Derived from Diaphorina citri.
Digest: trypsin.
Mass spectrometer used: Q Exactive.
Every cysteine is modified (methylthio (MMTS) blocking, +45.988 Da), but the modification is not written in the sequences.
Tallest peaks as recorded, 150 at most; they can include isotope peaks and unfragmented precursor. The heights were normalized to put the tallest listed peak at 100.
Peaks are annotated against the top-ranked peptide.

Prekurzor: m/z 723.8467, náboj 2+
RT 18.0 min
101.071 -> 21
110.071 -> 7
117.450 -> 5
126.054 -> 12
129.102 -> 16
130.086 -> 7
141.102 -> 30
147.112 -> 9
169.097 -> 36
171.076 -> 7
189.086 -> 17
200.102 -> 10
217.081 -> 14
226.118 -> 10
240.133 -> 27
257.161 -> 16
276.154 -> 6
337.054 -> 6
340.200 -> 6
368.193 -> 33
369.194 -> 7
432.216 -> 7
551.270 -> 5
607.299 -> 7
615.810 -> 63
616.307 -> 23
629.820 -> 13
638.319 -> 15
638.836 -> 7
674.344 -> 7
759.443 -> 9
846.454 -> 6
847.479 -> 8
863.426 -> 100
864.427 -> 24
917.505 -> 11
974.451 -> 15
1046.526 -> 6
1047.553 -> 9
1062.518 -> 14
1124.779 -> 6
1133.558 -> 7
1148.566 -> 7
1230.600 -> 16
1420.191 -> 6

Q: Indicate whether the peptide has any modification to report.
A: No, nothing to report.

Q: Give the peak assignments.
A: 147.112 y1, 276.154 y2, 638.319 y5, 863.426 y7, 432.216 y7++, 1062.518 y9, 1133.558 y10, 1230.600 y11, 615.810 y11++, 217.081 b2, 129.102 y1-H2O, 130.086 y1-NH3, 974.451 y8-NH3, 607.299 y11-NH3++, 189.086 a2, 141.102 PA-CO internal, 169.097 PA internal, 200.102 AQ internal, 226.118 QP internal, 240.133 PAA internal, 368.193 PAAQ internal, 101.071 Q immonium, 369.194 PAAQ internal iso1, 616.307 y11++ iso1, 864.427 y7 iso1

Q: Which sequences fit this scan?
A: SEPAAQPQSFQEK 99%